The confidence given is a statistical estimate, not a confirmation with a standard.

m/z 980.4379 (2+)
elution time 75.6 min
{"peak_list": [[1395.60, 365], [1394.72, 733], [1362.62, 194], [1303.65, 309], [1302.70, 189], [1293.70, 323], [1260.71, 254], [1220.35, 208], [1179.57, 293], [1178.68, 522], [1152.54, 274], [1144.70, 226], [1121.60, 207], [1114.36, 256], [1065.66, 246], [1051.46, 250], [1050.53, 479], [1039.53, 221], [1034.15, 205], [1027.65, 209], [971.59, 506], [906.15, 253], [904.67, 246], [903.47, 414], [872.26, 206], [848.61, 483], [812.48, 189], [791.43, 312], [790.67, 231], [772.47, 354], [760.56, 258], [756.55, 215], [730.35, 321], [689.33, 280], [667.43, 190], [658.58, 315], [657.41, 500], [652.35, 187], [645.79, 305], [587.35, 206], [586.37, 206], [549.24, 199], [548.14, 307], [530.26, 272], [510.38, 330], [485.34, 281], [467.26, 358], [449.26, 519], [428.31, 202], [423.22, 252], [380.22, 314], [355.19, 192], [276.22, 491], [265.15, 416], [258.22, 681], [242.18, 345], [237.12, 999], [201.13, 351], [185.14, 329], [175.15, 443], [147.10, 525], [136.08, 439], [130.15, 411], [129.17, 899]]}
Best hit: TYDSVTDKFMDFSFEK
Certainty: 99%
Modified residues: none
Elemental formula: C89H126N18O30S
Backbone bonds with an ion: 14 of 15
Protein: Ubiquitin carboxyl-terminal hydrolase 34 (USP34, Q70CQ2)
Protein positions: 2212-2227
Order taken from the database: T1-Y2
Identified fragments:
* 129.17 = y1-18
* 136.08 = imm(Y)
* 147.10 = y1
* 237.12 = a2
* 265.15 = b2
* 276.22 = y2
* 380.22 = b3
* 423.22 = y3
* 449.26 = b4-18
* 467.26 = b4
* 510.38 = y4
* 652.35 = b11^2
* 657.41 = y5
* 667.43 = b6
* 772.47 = y6
* 848.61 = y14^2
* 903.47 = y7
* 904.67 = y7 M+1
* 971.59 = precursor-18^2
* 1039.53 = b9-18
* 1050.53 = y8
* 1051.46 = y8 M+1
* 1178.68 = y9
* 1179.57 = y9 M+1
* 1293.70 = y10
* 1303.65 = b11
* 1394.72 = y11
* 1395.60 = y11 M+1

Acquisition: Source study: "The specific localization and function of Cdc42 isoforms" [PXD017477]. The origin of the sample is Homo sapiens. For digestion, trypsin was used. Which instrument and fragmentation? Orbitrap Fusion and HCD. Fragment m/z values are accurate only to about 0.5.